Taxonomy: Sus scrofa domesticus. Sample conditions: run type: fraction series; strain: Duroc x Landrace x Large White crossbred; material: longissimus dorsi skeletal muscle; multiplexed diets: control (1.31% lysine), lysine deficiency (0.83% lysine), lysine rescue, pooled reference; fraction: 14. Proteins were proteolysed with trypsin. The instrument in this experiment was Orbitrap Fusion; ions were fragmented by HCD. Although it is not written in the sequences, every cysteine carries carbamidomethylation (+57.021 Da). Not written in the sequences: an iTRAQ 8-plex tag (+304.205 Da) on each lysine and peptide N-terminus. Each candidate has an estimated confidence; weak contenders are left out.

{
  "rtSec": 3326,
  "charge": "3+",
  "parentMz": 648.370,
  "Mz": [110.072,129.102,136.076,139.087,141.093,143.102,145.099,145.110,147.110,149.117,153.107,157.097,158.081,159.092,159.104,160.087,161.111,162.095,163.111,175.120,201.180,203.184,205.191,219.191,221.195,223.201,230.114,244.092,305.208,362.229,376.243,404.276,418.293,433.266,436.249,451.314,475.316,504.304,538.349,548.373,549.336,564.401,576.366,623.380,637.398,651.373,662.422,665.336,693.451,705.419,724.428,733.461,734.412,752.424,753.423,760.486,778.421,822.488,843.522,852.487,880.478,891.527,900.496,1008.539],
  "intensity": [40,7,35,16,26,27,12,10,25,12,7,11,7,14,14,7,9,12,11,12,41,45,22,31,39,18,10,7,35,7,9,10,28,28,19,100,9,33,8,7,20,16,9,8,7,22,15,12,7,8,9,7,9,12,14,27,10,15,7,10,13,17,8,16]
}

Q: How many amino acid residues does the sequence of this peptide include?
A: A total of 11 residues.

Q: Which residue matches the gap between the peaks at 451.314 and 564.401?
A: The step is 113.087; leucine or isoleucine (L/I) has residue mass 113.084 and matches it.

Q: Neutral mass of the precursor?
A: Mass (neutral) 1942.088 Da, computed as (m/z − 1.00728) × 3.

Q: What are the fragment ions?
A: 451.314 -> y1+ | 504.304 -> b2+ | 433.266 -> b1+ | 651.373 -> b3+ | 564.401 -> y2+ | 1008.539 -> b6+ | 822.488 -> y4+ | 880.478 -> b5+ | 752.424 -> b4+ | 852.487 -> a5+ | 724.428 -> a4+ | 734.412 -> b4-H2O+ | 623.380 -> a3+ | 693.451 -> y3+

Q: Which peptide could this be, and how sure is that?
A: {"QAFTQQIEELK": 0.99}

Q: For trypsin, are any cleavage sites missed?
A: The peptide contains none.

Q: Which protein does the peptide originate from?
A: Myosin-4 (MYH4, Q9TV62), residues 1308 to 1318 (shared; other genes: 14).